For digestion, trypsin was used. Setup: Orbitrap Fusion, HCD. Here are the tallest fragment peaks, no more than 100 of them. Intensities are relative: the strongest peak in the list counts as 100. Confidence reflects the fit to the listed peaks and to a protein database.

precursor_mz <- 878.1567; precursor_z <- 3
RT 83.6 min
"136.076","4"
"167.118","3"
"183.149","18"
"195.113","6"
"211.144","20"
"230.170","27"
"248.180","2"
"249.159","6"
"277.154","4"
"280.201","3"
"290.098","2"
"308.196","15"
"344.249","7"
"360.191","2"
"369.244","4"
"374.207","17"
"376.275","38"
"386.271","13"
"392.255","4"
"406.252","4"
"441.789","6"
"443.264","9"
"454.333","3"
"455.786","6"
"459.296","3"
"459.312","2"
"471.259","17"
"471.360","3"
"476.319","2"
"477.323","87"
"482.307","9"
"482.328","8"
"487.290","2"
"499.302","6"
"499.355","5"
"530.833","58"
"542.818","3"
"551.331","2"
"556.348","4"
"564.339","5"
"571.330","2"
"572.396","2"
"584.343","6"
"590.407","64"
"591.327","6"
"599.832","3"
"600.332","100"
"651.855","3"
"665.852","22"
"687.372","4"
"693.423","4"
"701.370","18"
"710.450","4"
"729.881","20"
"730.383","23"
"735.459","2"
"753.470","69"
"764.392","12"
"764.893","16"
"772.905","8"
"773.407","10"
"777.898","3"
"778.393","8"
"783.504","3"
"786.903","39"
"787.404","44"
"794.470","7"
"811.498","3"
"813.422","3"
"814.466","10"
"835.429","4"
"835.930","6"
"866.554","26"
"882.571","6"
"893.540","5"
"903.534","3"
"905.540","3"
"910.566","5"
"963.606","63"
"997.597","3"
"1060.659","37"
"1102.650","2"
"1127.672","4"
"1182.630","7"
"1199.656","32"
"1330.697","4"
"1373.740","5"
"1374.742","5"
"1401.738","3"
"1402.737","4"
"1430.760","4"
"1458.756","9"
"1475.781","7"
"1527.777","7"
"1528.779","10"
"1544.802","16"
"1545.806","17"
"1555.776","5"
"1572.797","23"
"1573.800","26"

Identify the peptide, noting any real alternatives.
(+229.16)-RLPNTVSSDMAGNPPLYITK(+229.16) (prob. 99%)

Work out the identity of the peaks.
y1	376.275
y2	477.323
y3	590.407
y4	753.470
y5	866.554
y6	963.606
y6^2	482.307
y7	1060.659
y7^2	530.833
b1	386.271
b2	499.355
b4	710.450
b5	811.498
b5^2	406.252
b6	910.566
b6^2	455.786
b7	997.597
b7^2	499.302
b8^2	542.818
b9	1199.656
b9^2	600.332
b10	1330.697
b10^2	665.852
b11	1401.738
b11^2	701.370
b12	1458.756
b12^2	729.881
b13	1572.797
b13^2	786.903
b14^2	835.429
y2-H2O	459.312
y3-H2O	572.396
y4-H2O	735.459
b2-NH3	482.328
b4-NH3	693.423
b5-NH3	794.470
b6-NH3	893.540
b9-NH3	1182.630
b9-H2O^2	591.327
b13-NH3	1555.776
b13-H2O^2	777.898
b13-NH3^2	778.393
a2	471.360
a5	783.504
a6	882.571
a11	1373.740
a12	1430.760
a13	1544.802
internal PP-CO	167.118
internal LP-CO	183.149
internal PP	195.113
internal LP	211.144
internal LY-CO	249.159
internal LY	277.154
internal SSD	290.098
internal PPL	308.196
internal PLY	374.207
internal PPLY	471.259
internal PLYI	487.290
internal PPLYI	584.343
Y immonium	136.076
whole tag	230.170
b12^2 iso1	730.383
b13^2 iso1	787.404
b14^2 iso1	835.930
a11 iso1	1374.742
b11 iso1	1402.737
a13 iso1	1545.806
b13 iso1	1573.800

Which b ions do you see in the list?
b1, b2, b4, b5, b6, b7, b8, b9, b10, b11, b12, b13 and b14.

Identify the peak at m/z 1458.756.
That peak, m/z 1458.756, is b12: the first 12 residues (RLPNTVSSDMAG), charge 1+.

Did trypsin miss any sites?
Yes; the enzyme missed 1, after R1.

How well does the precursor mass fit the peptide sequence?
Against the calculated m/z of 878.1559, the error is +0.9 ppm.